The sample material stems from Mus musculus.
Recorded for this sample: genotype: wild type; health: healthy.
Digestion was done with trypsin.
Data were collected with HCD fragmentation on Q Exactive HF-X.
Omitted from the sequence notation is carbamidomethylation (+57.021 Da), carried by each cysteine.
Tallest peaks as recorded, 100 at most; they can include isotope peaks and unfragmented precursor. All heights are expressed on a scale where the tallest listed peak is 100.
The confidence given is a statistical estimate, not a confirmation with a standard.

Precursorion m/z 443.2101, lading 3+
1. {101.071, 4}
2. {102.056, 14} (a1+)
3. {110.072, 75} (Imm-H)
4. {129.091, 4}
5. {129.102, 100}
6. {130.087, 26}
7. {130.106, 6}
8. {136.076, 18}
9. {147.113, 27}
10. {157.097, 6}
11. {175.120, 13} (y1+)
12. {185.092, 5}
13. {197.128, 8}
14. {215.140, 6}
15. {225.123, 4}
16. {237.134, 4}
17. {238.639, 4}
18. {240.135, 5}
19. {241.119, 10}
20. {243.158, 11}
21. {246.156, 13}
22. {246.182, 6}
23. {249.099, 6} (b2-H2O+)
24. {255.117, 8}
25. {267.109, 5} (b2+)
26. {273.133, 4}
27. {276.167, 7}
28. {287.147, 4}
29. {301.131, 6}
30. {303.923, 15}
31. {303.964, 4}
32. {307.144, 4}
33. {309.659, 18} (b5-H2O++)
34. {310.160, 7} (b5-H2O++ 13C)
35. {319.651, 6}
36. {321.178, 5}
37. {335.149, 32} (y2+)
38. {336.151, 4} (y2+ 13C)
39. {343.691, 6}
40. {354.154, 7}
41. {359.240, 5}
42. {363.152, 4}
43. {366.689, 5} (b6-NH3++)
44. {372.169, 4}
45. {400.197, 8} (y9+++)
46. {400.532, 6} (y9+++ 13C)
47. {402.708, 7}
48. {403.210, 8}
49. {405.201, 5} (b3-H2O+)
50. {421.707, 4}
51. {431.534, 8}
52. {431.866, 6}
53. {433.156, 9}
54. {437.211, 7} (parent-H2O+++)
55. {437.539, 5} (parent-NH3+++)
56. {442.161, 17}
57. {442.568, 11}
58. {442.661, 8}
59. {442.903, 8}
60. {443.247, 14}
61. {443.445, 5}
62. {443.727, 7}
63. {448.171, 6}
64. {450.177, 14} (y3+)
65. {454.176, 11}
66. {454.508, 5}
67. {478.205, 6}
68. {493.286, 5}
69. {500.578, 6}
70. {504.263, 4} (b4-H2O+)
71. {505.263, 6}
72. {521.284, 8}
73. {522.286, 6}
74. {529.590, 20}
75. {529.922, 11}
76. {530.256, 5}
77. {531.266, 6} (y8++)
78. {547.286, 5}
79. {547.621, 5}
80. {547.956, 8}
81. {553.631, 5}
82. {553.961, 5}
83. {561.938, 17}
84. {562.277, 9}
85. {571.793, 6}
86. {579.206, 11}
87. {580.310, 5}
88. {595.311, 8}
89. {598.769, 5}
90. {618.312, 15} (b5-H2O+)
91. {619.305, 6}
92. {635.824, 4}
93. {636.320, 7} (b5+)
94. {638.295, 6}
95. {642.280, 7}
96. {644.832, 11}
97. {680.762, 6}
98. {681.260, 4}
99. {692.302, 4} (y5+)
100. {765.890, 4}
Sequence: EHRVNLEDCR
Conf.: 0.99
Close rivals: none
Monoisotopic mass: 1326.6099 Da
Precursor error: -1.1 ppm
Cleavages seen: 6 of 9
Protein: Interferon-induced 35 kDa protein homolog (Ifi35, Q9D8C4)
Location: 99-108
Precursor neutral mass: 1326.608 Da
Order taken from the database: R3-N5, L6-E7